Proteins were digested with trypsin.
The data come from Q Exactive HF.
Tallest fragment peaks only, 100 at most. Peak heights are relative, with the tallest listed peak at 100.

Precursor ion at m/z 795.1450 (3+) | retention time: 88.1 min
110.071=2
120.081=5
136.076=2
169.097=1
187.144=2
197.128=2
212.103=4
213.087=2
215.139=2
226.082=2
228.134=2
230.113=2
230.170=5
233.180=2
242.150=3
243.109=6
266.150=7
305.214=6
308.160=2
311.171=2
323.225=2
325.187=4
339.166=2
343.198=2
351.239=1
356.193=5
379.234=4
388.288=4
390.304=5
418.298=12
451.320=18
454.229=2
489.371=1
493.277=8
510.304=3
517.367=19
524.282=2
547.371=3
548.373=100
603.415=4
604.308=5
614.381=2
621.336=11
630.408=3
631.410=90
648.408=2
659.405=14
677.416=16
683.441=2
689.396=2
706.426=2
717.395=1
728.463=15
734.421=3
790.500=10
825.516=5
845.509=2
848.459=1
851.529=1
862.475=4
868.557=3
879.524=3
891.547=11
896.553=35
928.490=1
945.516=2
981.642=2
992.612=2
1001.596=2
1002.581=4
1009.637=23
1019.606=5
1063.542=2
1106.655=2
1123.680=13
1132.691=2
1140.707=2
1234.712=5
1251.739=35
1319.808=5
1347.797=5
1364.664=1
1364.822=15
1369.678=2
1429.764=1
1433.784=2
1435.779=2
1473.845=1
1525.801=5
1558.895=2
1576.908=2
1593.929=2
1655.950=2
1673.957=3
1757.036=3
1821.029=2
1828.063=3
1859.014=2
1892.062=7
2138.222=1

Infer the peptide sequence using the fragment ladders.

Precursor m/z 795.1450 at 3+ works out to 2382.413 Da neutral mass.

From the C-terminus, the y series, with water plus one proton (19.018) as its origin:
y1 451.320: +432.302 = K(+304.21)
y2 548.373: +97.053 = P
y3 677.416: +129.043 = E
y4 790.500: +113.084 = L/I
y5 891.547: +101.047 = T
y6 1019.606: +128.059 = Q
y7 1132.691: +113.085 = L/I
MH+ - last y ion: 1250.73 = an open gap

Stepping through the b ions from the N-terminus, beginning from a proton (1.007):
b1 418.298: +417.291 = L/I with the terminal +304.21
b2 517.367: +99.069 = V
b3 631.410: +114.043 = N
b4 728.463: +97.053 = P
b5 825.516: +97.053 = P
b6 896.553: +71.037 = A
b7 1009.637: +113.084 = L/I
b8 1123.680: +114.043 = N
b9 1251.739: +128.059 = Q
b10 1364.822: +113.083 = L/I
b12 1593.929: +229.107 = a gap, perhaps Q + T

We match the spectrum to [TMTpro]-LVNPPALNQLQTLEPK[TMTpro], calculated mass 2382.413 Da. Note that the steps do not separate L from I.

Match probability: 0.99
Fragment annotation:
y1+	451.320
y2+	548.373
y3+	677.416
y4+	790.500
y5+	891.547
y6+	1019.606
y6++	510.304
y7+	1132.691
b1+	418.298
b2+	517.367
b3+	631.410
b4+	728.463
b5+	825.516
b6+	896.553
b7+	1009.637
b8+	1123.680
b9+	1251.739
b10+	1364.822
b12+	1593.929
y3-H2O+	659.405
y6-H2O+	1001.596
y6-NH3+	1002.581
b3-NH3+	614.381
b6-NH3+	879.524
b7-NH3+	992.612
b8-NH3+	1106.655
b9-NH3+	1234.712
b10-NH3+	1347.797
b12-NH3+	1576.908
a1+	390.304
a2+	489.371
a3+	603.415
a6+	868.557
a7+	981.642
PA internal	169.097
TL-CO internal	187.144
TL-H2O internal	197.128
NP internal	212.103
TL internal	215.139
LN internal	228.134
QT internal	230.113
QL internal	242.150
NQ internal	243.109
PPA internal	266.150
VNP internal	311.171
LQT-H2O internal	325.187
LQT internal	343.198
LNQ internal	356.193
PPAL internal	379.234
PPALN internal	493.277
PALNQ internal	524.282
PPALNQ internal	621.336
whole tag	305.214